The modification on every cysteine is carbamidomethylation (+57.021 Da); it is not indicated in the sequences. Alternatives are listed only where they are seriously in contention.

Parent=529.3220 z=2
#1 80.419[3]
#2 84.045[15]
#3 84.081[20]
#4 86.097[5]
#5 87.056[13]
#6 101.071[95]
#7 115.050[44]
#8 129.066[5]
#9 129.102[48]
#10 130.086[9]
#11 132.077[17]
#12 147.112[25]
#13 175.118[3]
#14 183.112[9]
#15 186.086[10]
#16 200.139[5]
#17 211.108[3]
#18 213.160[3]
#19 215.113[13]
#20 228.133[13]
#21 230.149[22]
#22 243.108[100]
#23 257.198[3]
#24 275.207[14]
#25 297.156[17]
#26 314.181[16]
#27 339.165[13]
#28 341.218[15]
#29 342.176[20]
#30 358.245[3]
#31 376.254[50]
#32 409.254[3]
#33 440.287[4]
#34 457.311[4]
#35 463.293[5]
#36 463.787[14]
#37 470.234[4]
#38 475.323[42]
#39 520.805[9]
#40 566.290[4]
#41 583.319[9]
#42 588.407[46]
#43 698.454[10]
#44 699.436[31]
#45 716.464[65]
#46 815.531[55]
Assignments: 147.112 y1; 275.207 y2; 376.254 y3; 475.323 y4; 588.407 y5; 716.464 y6; 815.531 y7; 115.050 b2; 243.108 b3; 342.176 b4; 470.234 b5; 583.319 b6; 129.102 y1-H2O; 130.086 y1-NH3; 257.198 y2-H2O; 358.245 y3-H2O; 457.311 y4-H2O; 698.454 y6-H2O; 699.436 y6-NH3; 463.293 y8-H2O^2; 463.787 y8-NH3^2; 566.290 b6-NH3; 87.056 a2; 215.113 a3; 314.181 a4; 520.805 precursor-NH3^2; 186.086 GQ internal; 200.139 QV-CO internal; 213.160 IV internal; 228.133 QV internal; 230.149 TK internal; 341.218 VQI internal; 440.287 VQIV internal; 84.045 immonium Q-NH3; 84.081 immonium K-NH3; 86.097 immonium L/I; 101.071 immonium Q
Ranked matches:
1. GGQVQIVTKK, 0.99
Mods: none
Monoisotopic mass: 1056.6291 Da
Error: +0.3 ppm
Cleavages seen: 8 of 9
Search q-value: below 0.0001
Residues whose order the peaks leave open: none

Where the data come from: The study covers Macaca mulatta and Rattus norvegicus. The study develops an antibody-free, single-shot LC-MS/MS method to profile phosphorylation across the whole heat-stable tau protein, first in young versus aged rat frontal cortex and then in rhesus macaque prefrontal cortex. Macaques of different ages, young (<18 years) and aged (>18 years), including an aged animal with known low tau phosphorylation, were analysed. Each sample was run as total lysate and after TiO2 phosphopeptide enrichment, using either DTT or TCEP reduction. Experimental condition: material: dorsolateral prefrontal cortex; time: 15.5 years of age; age group: young; extract: heat-stable fraction, total lysate (unenriched). Digest: trypsin. Data acquired on Q Exactive.